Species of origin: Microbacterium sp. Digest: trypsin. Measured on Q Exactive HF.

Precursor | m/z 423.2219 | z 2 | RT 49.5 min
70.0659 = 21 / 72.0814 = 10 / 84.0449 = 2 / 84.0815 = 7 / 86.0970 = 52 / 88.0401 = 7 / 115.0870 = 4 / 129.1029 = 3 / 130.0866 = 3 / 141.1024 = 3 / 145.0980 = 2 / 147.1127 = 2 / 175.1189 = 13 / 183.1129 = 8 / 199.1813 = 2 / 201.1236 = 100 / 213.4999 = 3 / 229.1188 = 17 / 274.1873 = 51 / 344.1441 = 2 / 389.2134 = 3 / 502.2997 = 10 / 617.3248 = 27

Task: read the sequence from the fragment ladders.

Precursor (2+) at m/z 423.2219: neutral mass 844.429 Da.

Starting from water plus a proton (19.018), the y series reads from the C-terminus:
y1 175.1189: +156.1011 = R
y2 274.1873: +99.0684 = V
y3 389.2134: +115.0261 = D
y4 502.2997: +113.0863 = L/I
y5 617.3248: +115.0251 = D
Intact peptide (MH+) less the final y ion: 228.11 = a gap (could be D + L/I, or E + V, or M + P, in either order)

b ladder, starting at 1.007 for a proton, read from the N-terminus:
b2 229.1188: +228.1115 = a gap (could be D + L/I, or E + V, or M + P, in either order)
b3 344.1441: +115.0253 = D

Sequence with mass gaps: [228.1115 Da]DLDVR. I and L are not distinguished.

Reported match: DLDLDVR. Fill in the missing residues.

DL weighs 228.111, for the gap of 228.1115.
The whole peptide comes to 844.429 Da, against 844.429 measured.

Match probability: 99%
Peak identities:
| m/z | ion |
|---|---|
| 201.1236 | a2 |
| 86.0970 | immonium L/I |
| 274.1873 | y2 |
| 617.3248 | y5 |
| 229.1188 | b2 |
| 175.1189 | y1 |
| 72.0814 | immonium V |
| 502.2997 | y4 |
| 88.0401 | a1 |
| 389.2134 | y3 |
| 344.1441 | b3 |